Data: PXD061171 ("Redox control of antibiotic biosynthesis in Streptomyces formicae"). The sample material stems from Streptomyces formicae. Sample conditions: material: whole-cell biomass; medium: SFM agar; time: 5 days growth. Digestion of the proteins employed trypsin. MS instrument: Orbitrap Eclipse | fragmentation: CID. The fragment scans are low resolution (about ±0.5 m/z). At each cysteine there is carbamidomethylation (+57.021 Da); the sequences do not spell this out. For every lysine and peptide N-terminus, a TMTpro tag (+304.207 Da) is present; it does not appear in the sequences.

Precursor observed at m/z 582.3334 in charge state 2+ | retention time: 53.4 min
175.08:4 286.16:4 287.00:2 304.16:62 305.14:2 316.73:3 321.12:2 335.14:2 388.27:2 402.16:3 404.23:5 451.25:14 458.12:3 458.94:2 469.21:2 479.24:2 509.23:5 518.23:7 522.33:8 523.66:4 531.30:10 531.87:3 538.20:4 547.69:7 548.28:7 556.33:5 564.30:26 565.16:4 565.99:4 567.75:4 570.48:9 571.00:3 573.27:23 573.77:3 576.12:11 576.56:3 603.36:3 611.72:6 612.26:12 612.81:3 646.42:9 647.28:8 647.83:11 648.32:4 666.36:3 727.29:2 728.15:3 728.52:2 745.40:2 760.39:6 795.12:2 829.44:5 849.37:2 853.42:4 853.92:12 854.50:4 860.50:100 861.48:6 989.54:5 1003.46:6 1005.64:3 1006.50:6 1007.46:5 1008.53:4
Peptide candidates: {"VIEVDER": "99%"}
PTMs: only the fixed ones; Molecular formula: C44[13C]7H87N11[15N]2O17; Calculated mass: 1162.6518 Da; Mass error: +0.3 ppm; Matched intensity: 48%; Cleavages seen: 6 of 6; Protein: 5-oxoprolinase (KY5_1131c, A0A291Q354); Location: 132-138; Precursor neutral mass: 1162.652 Da
Fragment ions:
  860.50 b5+
  304.16 y2+
  573.27 p-H2O++
  646.42 b3+
  647.28 y5+
  518.23 y4+
  760.39 y6+
  861.48 b5+ M+1
  404.23 b1+
  989.54 b6+
  175.08 y1+
  286.16 y2-H2O+
  402.16 y3-NH3+
  745.40 b4+